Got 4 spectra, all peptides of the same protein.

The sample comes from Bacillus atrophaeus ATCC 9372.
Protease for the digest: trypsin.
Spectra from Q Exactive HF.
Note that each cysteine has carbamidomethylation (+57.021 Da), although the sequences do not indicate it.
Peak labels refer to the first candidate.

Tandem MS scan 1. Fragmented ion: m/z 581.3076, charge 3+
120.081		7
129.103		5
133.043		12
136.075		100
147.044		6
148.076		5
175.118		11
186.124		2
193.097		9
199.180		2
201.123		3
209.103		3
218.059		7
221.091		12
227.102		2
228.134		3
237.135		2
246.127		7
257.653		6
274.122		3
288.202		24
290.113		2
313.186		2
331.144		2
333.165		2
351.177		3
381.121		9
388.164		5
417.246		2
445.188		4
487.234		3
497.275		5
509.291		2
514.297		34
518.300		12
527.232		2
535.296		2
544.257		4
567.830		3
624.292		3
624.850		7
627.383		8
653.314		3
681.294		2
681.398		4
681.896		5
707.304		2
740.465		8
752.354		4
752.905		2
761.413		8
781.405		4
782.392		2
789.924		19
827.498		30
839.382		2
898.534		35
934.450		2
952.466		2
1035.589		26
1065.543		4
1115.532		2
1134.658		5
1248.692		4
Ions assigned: {"175.118": "y1 +R", "288.202": "y2 +L", "417.246": "y3 +E", "514.297": "y4 +P", "257.653": "y4²⁺", "627.383": "y5 +L", "740.465": "y6 +L", "827.498": "y7 +S", "898.534": "y8 +A", "1035.589": "y9 +H", "518.300": "y9²⁺", "1134.658": "y10 +V", "567.830": "y10²⁺", "624.850": "y11²⁺ +N", "681.398": "y12²⁺ +I", "761.413": "y13²⁺ +C", "789.924": "y14²⁺ +G", "221.091": "b2 +YG", "381.121": "b3 +C", "1115.532": "b10", "497.275": "y4-NH3", "509.291": "y9-H2O²⁺", "752.905": "y13-NH3²⁺", "781.405": "y14-NH3²⁺", "193.097": "a2", "201.123": "SL internal", "209.103": "HA internal", "218.059": "GC internal", "227.102": "PE internal", "228.134": "IN internal", "237.135": "VH internal", "246.127": "CI-CO internal", "274.122": "CI internal", "331.144": "GCI internal", "351.177": "NVH internal", "388.164": "CIN internal", "445.188": "GCIN internal", "487.234": "CINV internal", "133.043": "immonium C(cam)", "136.075": "immonium Y", "681.896": "y12²⁺ isotope"}
Match: YGCINVHASLLPELR, 0.99

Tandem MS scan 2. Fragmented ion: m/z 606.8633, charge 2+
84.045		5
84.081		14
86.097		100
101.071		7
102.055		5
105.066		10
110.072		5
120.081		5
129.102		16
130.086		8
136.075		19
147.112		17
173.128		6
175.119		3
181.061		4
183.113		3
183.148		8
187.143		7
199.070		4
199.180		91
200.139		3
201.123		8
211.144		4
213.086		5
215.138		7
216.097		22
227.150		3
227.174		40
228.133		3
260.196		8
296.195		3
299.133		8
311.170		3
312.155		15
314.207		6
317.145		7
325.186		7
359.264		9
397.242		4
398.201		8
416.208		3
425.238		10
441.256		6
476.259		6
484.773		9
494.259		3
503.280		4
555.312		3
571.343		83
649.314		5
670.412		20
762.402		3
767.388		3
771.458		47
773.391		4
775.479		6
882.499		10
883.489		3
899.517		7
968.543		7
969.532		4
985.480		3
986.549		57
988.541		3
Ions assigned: {"147.112": "y1 +K", "260.196": "y2 +I", "359.264": "y3 +V", "571.343": "y5 +PD", "670.412": "y6 +V", "771.458": "y7 +T", "899.517": "y8 +Q", "986.549": "y9 +S", "227.174": "b2 +LL", "314.207": "b3 +S", "129.102": "y1-H2O", "130.086": "y1-NH3", "441.256": "y8-H2O²⁺", "968.543": "y9-H2O", "484.773": "y9-H2O²⁺", "296.195": "b3-H2O", "425.238": "b4-NH3", "199.180": "a2", "173.128": "LS-CO internal", "183.113": "LS-H2O internal", "201.123": "LS internal", "213.086": "PD internal", "216.097": "SQ internal", "299.133": "SQT-H2O internal", "312.155": "VPD internal", "317.145": "SQT internal", "84.045": "immonium Q-NH3", "84.081": "immonium K-NH3", "86.097": "immonium L/I", "101.071": "immonium Q"}
Match: LLSQTVPDVIK, 0.99

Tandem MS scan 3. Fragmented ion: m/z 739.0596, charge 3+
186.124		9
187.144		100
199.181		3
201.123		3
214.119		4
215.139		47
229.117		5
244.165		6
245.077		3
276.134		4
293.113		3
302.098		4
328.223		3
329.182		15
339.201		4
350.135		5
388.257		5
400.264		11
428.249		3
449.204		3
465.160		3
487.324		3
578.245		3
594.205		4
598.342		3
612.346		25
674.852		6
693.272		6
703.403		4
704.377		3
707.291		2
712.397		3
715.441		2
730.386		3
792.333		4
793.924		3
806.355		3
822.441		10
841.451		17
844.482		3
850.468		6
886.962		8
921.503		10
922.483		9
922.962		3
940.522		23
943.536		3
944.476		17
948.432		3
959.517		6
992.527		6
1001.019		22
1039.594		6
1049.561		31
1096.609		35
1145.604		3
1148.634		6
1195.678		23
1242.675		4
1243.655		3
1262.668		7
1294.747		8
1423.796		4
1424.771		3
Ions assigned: {"244.165": "y2 +PK", "400.264": "y3 +R", "612.346": "y5 +PD", "841.451": "y7 +TQ", "940.522": "y8 +V", "1039.594": "y9 +V", "1096.609": "y10 +G", "1195.678": "y11 +V", "598.342": "y11²⁺", "1294.747": "y12 +V", "1423.796": "y13 +E", "712.397": "y13²⁺", "793.924": "y14²⁺ +Y", "822.441": "y15²⁺ +G", "886.962": "y16²⁺ +E", "944.476": "y17²⁺ +D", "1001.019": "y18²⁺ +I", "215.139": "b2 +TL", "328.223": "b3 +I", "187.144": "a2", "201.123": "VT internal", "229.117": "ID internal", "245.077": "DE internal", "293.113": "YE internal", "302.098": "DEG internal", "329.182": "VTQ internal", "350.135": "EGY internal", "428.249": "VVTQ internal", "449.204": "GYEV internal", "465.160": "DEGY internal"}
Match: TLIDEGYEVVGVVTQPDRPK, 0.99

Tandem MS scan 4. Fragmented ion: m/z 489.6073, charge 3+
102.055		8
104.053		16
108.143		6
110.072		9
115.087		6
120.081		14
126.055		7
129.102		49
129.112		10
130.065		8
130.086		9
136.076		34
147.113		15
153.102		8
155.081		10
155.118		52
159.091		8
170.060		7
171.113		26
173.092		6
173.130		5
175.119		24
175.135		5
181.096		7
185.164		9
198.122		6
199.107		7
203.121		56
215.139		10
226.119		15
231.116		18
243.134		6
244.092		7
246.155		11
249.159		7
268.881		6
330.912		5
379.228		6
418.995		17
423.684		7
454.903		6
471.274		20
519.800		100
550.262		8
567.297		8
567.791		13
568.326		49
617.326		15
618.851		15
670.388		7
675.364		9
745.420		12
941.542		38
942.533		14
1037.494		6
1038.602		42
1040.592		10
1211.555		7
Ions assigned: {"175.119": "y1 +R", "617.326": "y5", "745.420": "y6 +K", "941.542": "y8 +PV", "471.274": "y8²⁺", "1038.602": "y9 +P", "519.800": "y9²⁺", "568.326": "y10²⁺ +P", "618.851": "y11²⁺ +T", "231.116": "b2 +VM", "675.364": "y12-H2O²⁺", "203.121": "a2", "171.113": "TP-CO internal", "181.096": "TP-H2O internal", "199.107": "TP internal", "102.055": "immonium E", "104.053": "immonium M", "129.112": "immonium R"}
Match: VMTPPPVKEEALR, 0.99

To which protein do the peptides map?
Methionyl-tRNA formyltransferase (fmt, A0ABM5LW81).

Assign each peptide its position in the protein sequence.
TLIDEGYEVVGVVTQPDRPK (19-38), VMTPPPVKEEALR (43-55), YGCINVHASLLPELR (102-116), LLSQTVPDVIK (176-186).

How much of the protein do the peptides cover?
59 of 317 residues covered (19%).